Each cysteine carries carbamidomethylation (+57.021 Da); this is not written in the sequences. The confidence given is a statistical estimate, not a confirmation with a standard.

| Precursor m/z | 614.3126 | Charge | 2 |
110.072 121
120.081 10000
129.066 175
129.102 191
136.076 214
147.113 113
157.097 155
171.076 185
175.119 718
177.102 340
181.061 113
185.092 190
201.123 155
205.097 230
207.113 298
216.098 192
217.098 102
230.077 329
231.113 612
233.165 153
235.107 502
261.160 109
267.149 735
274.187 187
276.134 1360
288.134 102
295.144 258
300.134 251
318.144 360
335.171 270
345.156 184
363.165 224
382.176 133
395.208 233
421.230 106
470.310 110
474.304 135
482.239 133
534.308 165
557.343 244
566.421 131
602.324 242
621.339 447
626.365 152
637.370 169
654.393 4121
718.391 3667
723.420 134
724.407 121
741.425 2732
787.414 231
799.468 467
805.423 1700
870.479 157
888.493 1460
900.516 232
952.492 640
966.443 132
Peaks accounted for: y(1) 175.119, y(2) 274.187, y(4) 534.308, y(5) 621.339, y(6) 718.391, y(7) 805.423, y(8) 952.492, b(2) 129.066, b(3) 276.134, y(4)-CH4SO 470.310, y(5)-CH4SO 557.343, y(6)-CH4SO 654.393, y(7)-CH4SO 741.425, y(7)-H2O 787.414, y(8)-CH4SO 888.493, internal SP-CO 157.097, internal GF-CO 177.102, internal SP 185.092, internal SL 201.123, internal GF 205.097, internal FS-CO 207.113, internal FS-H2O 217.098, internal FS 235.107, internal FF-CO 267.149, internal FF 295.144, internal FFS 382.176, Imm-F 120.081
Suggested sequence: AGFFSPSLM[Oxidation]VR [very high, 99%]
Modified residues: oxidation on M9 | Precursor mass error: -0.9 ppm | Matched intensity: 83% | Backbone bonds with an ion: 8 of 10 | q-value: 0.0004

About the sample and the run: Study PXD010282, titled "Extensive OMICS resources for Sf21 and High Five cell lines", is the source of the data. The study's record names Spodoptera frugiperda and Trichoplusia ni. Recorded for this sample: strain: Sf21; material: cells; extract: tryptic peptides, high pH reversed-phase prefractionated; method: MaxQuant Andromeda peak list, HCD FTMS. The peptides come from proteins digested with trypsin. Multiply charged fragments may be listed at their singly charged m/z, since the data were charge-deconvoluted.